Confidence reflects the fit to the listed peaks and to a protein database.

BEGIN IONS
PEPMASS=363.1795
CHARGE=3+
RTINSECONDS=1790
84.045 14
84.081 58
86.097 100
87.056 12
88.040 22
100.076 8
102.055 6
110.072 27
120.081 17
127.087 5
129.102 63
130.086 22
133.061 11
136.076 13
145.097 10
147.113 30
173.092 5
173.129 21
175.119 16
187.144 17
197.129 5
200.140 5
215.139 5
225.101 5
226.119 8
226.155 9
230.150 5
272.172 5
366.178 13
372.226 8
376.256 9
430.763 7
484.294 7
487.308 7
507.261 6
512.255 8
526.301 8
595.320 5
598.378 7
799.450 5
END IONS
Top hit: DQISHC(cam)TVK
How sure: highly likely
Molecular formula: C44H74N14O16S
Theoretical neutral mass: 1086.5128 Da
Mass error: +3.6 ppm
Share of listed intensity explained: 58%
Bonds covered: 3 of 8
Residues whose order the peaks leave open: D1-I3, S4-H5, C6-V8
Fragment ions:
mz,ion
86.097,imm. L/I
129.102,y1-H2O+
84.081,imm. K-NH3
147.113,y1+
110.072,imm. H
88.040,a1+
130.086,y1-NH3+
84.045,imm. Q-NH3
366.178,y6++
507.261,y4+

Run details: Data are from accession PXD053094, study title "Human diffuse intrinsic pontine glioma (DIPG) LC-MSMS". The sample material stems from Homo sapiens. The sample: material: anti-Flag immunoprecipitate from whole-cell lysate; extract: Flag affinity pull-down, SDS-PAGE gel bands. The digest was prepared with trypsin. Fragmentation by HCD; spectra measured on Q Exactive HF.